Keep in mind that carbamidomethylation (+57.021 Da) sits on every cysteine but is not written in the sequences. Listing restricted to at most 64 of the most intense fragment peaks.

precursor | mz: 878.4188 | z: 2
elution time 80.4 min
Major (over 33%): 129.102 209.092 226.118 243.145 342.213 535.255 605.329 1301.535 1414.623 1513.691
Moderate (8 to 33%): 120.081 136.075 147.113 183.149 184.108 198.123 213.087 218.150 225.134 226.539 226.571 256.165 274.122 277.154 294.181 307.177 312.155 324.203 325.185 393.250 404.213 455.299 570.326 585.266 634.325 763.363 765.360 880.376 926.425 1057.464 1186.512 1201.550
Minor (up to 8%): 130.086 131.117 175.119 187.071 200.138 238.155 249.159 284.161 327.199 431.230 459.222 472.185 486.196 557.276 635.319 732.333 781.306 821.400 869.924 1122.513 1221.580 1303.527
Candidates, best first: {"NKVLDEMYEVMGEAK": "firm, 99%"}
Modified residues: none
Elemental formula: C75H122N18O26S2
Calculated mass: 1754.8219 Da
Precursor error: +0.6 ppm
Share of listed intensity explained: 63%
Backbone bonds with an ion: 13 of 14
Protein: Methenyl tetrahydrofolate cyclohydrolase (Ferpe_1443, H9UDC1)
Residues: 178-192
Measured neutral mass: 1754.823 Da
Order taken from the database: G12-E13
Fragment assignments:
129.102 y_1-H2O
130.086 y_1-NH3
136.075 Y immonium
147.113 y_1
187.071 internal-GE
200.138 y_2-H2O
218.150 y_2
225.134 b_2-H2O
226.118 b_2-NH3
243.145 b_2
324.203 b_3-H2O
325.185 b_3-NH3
342.213 b_3
404.213 y_4
455.299 b_4
535.255 y_5
570.326 b_5
634.325 y_6
763.363 y_7
821.400 y_14²⁺
926.425 y_8
1057.464 y_9
1122.513 b_9
1186.512 y_10
1221.580 b_10
1301.535 y_11
1414.623 y_12
1513.691 y_13

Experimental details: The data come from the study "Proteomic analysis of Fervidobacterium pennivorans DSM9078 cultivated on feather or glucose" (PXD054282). The sample comes from Fervidobacterium pennivorans DSM 9078. Sample conditions: strain: DSM 9078; genome: CP003260. The digesting enzyme was trypsin. Tandem mass spectra were obtained on Orbitrap Exploris 480.